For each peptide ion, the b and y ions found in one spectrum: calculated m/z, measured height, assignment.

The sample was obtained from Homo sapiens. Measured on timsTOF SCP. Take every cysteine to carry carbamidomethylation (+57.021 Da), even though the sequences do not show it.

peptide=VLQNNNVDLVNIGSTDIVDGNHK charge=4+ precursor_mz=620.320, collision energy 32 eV
398.215 -- 100 [y3]
898.463 -- 78 [y17++]

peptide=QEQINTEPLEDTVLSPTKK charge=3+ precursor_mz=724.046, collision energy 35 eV
386.167 -- 40 [b3]
386.750 -- 37 [y7++]
437.274 -- 45 [y8++]
473.308 -- 26 [y4]
494.787 -- 4 [y9++]
499.251 -- 29 [b4]
559.309 -- 37 [y10++]
560.340 -- 100 [y5]
613.294 -- 20 [b5]
615.851 -- 37 [y11++]
664.377 -- 88 [y12++]
673.424 -- 18 [y6]
714.342 -- 35 [b6]
728.898 -- 28 [y13++]
772.493 -- 44 [y7]
779.422 -- 16 [y14++]
836.444 -- 57 [y15++]
843.384 -- 35 [b7]
873.540 -- 23 [y8]
892.986 -- 19 [y16++]
940.437 -- 26 [b8]
957.015 -- 26 [y17++]
988.567 -- 23 [y9]
1021.536 -- 50 [y18++]
1053.521 -- 45 [b9]
1117.610 -- 17 [y10]
1297.591 -- 28 [b11]
1327.747 -- 41 [y12]

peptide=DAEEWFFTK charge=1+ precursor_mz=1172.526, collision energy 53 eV
248.160 -- 95 [y2]
395.229 -- 77 [y3]
445.157 -- 51 [b4]
542.297 -- 93 [y4]
631.236 -- 100 [b5]
728.377 -- 57 [y5]
778.304 -- 38 [b6]
925.373 -- 46 [b7]

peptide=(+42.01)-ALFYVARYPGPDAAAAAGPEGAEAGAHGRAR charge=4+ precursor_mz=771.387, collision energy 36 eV
227.139 -- 90 [b2]
334.191 -- 90 [y6++]
374.207 -- 46 [b3]
526.771 -- 50 [y11++]
537.271 -- 83 [b4]
596.338 -- 65 [y5]
636.339 -- 100 [b5]
639.819 -- 73 [y13++]
668.329 -- 78 [y14++]
703.848 -- 53 [y15++]
724.396 -- 93 [y7]
739.366 -- 57 [y16++]
774.885 -- 62 [y17++]
810.404 -- 69 [y18++]
845.922 -- 51 [y19++]
863.477 -- 83 [b7]
874.444 -- 8 [b17++]
951.962 -- 39 [y21++]
980.473 -- 39 [y22++]
1026.541 -- 27 [b8]
1180.615 -- 38 [b10]

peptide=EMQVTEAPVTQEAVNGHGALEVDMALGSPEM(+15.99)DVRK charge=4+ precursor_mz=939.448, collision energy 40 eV
389.149 -- 66 [b3]
488.217 -- 62 [b4]
489.240 -- 59 [y8++]
589.265 -- 38 [b5]
675.331 -- 64 [y12++]
718.308 -- 48 [b6]
789.345 -- 37 [b7]
793.387 -- 100 [y6]
890.440 -- 35 [y7]
911.425 -- 69 [b17++]
939.936 -- 64 [b18++]
1034.494 -- 21 [y9]

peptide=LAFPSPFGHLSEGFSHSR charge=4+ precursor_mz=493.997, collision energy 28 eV
399.210 -- 52 [y3]
410.191 -- 56 [y7++]
453.707 -- 63 [y8++]
486.242 -- 55 [y4]
633.310 -- 97 [y5]
680.823 -- 91 [y12++]
690.332 -- 57 [y6]
729.350 -- 100 [y13++]
772.866 -- 64 [y14++]
819.374 -- 53 [y7]
906.406 -- 55 [y8]
1019.490 -- 25 [y9]
1156.549 -- 67 [y10]

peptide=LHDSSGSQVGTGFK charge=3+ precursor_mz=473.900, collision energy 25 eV
351.203 -- 37 [y3]
366.177 -- 7 [b3]
406.680 -- 81 [b8++]
452.250 -- 42 [y4]
509.272 -- 61 [y5]
540.241 -- 47 [b5]
597.263 -- 72 [b6]
608.340 -- 100 [y6]
684.295 -- 42 [b7]
812.353 -- 63 [b8]

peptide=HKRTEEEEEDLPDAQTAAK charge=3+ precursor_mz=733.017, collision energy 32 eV
455.723 -- 98 [b7++]
518.293 -- 38 [y5]
520.244 -- 62 [b8++]
584.765 -- 51 [b9++]
642.279 -- 77 [b10++]
652.353 -- 85 [b5]
698.821 -- 100 [b11++]
704.357 -- 62 [y7]
781.395 -- 31 [b6]
801.410 -- 41 [y8]
910.438 -- 20 [b7]
914.494 -- 40 [y9]
990.451 -- 31 [b17++]
1029.521 -- 40 [y10]

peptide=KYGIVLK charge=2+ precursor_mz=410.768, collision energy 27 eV
260.197 -- 100 [y2]
349.187 -- 31 [b3]
359.265 -- 71 [y3]
462.271 -- 33 [b4]
472.349 -- 37 [y4]
529.371 -- 26 [y5]
561.340 -- 28 [b5]
674.424 -- 34 [b6]
692.434 -- 40 [y6]

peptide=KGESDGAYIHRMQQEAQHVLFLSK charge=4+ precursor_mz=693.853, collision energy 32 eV
234.145 -- 42 [y2]
347.229 -- 60 [y3]
422.258 -- 31 [y7++]
494.297 -- 29 [y4]
517.225 -- 25 [b5]
607.381 -- 45 [y5]
607.799 -- 39 [b11++]
645.284 -- 33 [b7]
706.450 -- 41 [y6]
843.509 -- 54 [y7]
901.418 -- 43 [b16++]
926.486 -- 29 [y15++]
965.447 -- 100 [b17++]
1033.977 -- 42 [b18++]

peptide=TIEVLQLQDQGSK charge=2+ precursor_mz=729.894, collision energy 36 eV
344.182 -- 100 [b3]
419.225 -- 66 [y4]
443.250 -- 88 [b4]
534.252 -- 72 [y5]
556.334 -- 62 [b5]
662.310 -- 59 [y6]
684.393 -- 74 [b6]
775.394 -- 41 [y7]
797.477 -- 32 [b7]
903.453 -- 84 [y8]
1016.537 -- 71 [y9]
1115.605 -- 7 [y10]
1244.648 -- 36 [y11]

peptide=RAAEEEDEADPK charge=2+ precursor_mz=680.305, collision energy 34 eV
244.166 -- 65 [y2]
359.193 -- 19 [y3]
428.225 -- 15 [b4]
430.230 -- 41 [y4]
557.268 -- 52 [b5]
559.272 -- 38 [y5]
686.310 -- 27 [b6]
801.337 -- 25 [b7]
803.342 -- 25 [y7]
930.380 -- 19 [b8]
932.384 -- 40 [y8]
1001.417 -- 51 [b9]
1116.444 -- 100 [b10]

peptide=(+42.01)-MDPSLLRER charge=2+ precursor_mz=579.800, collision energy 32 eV
304.162 -- 100 [y2]
460.263 -- 94 [y3]
686.431 -- 76 [y5]
773.463 -- 51 [y6]
870.516 -- 73 [y7]

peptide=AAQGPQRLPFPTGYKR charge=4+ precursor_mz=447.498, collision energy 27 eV
328.162 -- 58 [b4]
355.191 -- 70 [b7++]
361.203 -- 56 [y6++]
460.259 -- 70 [b9++]
466.277 -- 64 [y3]
523.299 -- 67 [y4]
624.346 -- 59 [y5]
681.886 -- 64 [y11++]
721.399 -- 43 [y6]
730.412 -- 88 [y12++]
758.923 -- 100 [y13++]
806.933 -- 60 [b15++]
868.468 -- 48 [y7]
965.520 -- 74 [y8]